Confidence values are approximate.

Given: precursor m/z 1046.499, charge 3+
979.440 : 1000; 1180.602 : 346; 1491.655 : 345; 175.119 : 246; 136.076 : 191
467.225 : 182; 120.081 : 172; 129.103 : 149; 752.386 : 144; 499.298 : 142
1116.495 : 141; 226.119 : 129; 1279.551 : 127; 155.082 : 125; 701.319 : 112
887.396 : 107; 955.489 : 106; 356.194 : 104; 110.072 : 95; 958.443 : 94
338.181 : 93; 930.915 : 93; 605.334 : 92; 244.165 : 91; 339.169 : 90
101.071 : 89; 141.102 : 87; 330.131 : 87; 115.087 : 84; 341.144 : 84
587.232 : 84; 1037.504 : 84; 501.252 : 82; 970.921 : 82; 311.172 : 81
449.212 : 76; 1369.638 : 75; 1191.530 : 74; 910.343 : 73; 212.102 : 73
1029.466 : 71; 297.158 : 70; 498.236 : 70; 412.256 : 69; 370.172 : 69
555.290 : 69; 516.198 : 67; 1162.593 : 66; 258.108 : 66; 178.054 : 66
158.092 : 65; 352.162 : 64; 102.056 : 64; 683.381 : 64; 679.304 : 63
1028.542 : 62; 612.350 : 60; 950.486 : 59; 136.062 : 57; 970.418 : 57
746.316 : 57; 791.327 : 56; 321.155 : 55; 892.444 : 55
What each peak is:
- y1, 175.12
- y2, 338.18
- y3, 501.25
- y5, 701.32
- y6, 887.40
- y7, 958.44
- y8, 1029.47
- y9, 1116.50
- y10, 1279.55
- y12, 1491.66
- y12++, 746.32
- y16++, 930.92
- y17++, 979.44
- b5, 612.35
- b6, 683.38
- b10, 955.49
- b12++, 555.29
- b13, 1180.60
- y1-NH3, 158.09
- y2-NH3, 321.16
- y17-H2O++, 970.42
- y17-NH3++, 970.92
- b2-NH3, 297.16
- b13-H2O, 1162.59
- internal-GP, 155.08
- internal-GGP, 212.10
- internal-QP, 226.12
- internal-QPD, 341.14
- internal-PGSQ, 370.17
- internal-PPGSQ, 467.23
- imm Q, 101.07
- imm E, 102.06
- imm Y, 136.08
Best hit: (+57.02)-KQAQVATGGGPGAPPGSQPDYSAAWAEYYR
Certainty: long shot
Could also be: K(+57.02)QAQVATGGGPGAPPGSQPDYSAAWAEYYR (long shot)
The site of the modification is ambiguous.
Neutral mass: 3136.475 Da

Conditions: Species listed for the study: Escherichia coli and Homo sapiens. The sample: strain: HEK-293; material: cells; method: Q Exactive, data-dependent HCD, unlabeled. Digestion protease: trypsin. Acquired with HCD fragmentation.